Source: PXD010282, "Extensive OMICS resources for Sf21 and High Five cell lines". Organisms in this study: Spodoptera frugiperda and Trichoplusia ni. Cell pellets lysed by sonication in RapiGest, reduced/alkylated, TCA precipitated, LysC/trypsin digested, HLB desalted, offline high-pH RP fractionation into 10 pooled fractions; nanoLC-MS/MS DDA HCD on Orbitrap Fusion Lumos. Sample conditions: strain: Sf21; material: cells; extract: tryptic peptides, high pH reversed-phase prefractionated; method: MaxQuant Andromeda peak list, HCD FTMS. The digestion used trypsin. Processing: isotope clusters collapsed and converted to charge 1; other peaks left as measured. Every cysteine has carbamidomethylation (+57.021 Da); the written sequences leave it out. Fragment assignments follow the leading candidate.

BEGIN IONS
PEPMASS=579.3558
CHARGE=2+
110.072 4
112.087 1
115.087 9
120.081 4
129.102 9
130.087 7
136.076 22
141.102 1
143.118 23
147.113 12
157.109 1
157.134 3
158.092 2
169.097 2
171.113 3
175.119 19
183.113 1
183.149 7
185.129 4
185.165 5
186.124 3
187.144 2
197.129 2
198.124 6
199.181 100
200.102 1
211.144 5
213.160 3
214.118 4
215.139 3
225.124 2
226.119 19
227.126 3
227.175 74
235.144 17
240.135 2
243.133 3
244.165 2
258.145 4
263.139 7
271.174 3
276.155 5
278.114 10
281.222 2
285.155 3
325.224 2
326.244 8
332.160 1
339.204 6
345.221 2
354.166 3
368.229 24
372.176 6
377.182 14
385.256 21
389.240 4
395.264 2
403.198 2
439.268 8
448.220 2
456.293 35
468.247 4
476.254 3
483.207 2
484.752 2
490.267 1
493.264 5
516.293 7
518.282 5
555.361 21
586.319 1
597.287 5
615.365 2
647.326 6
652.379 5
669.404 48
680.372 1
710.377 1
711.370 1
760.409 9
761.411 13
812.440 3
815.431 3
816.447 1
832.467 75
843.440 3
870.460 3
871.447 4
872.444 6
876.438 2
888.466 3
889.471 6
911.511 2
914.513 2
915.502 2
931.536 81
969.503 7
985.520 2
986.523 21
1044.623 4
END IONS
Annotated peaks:
175.119,y1
385.256,y3
456.293,y4
555.361,y5
669.404,y6
832.467,y7
931.536,y8
1044.623,y9
227.175,b2
326.244,b3
157.109,y1-H2O
158.092,y1-NH3
271.174,y2-NH3
368.229,y3-NH3
439.268,y4-NH3
652.379,y6-NH3
914.513,y8-NH3
586.319,b5-NH3
199.181,a2
141.102,int. AP-CO
143.118,int. VA-CO
169.097,int. AP
171.113,int. VA
183.149,int. PI-CO
185.165,int. IV-CO
186.124,int. NV-CO
211.144,int. PI
213.160,int. IV
214.118,int. NV
235.144,int. VY-CO
263.139,int. VY
278.114,int. YN
285.155,int. NVA
377.182,int. VYN
448.220,int. YNVA
476.254,int. VYNV
490.267,int. IVYN
112.087,Imm-R-NH3
136.076,Imm-Y
Putative IDs:
1) LIVYNVAPIR, very high
Chemical formula: C55H92N14O13
Monoisotopic mass: 1156.6968 Da
Precursor mass error: +0.2 ppm
Cleavages seen: 8 of 9
Observed mass: 1156.697 Da
Residues whose order the peaks leave open: P8-I9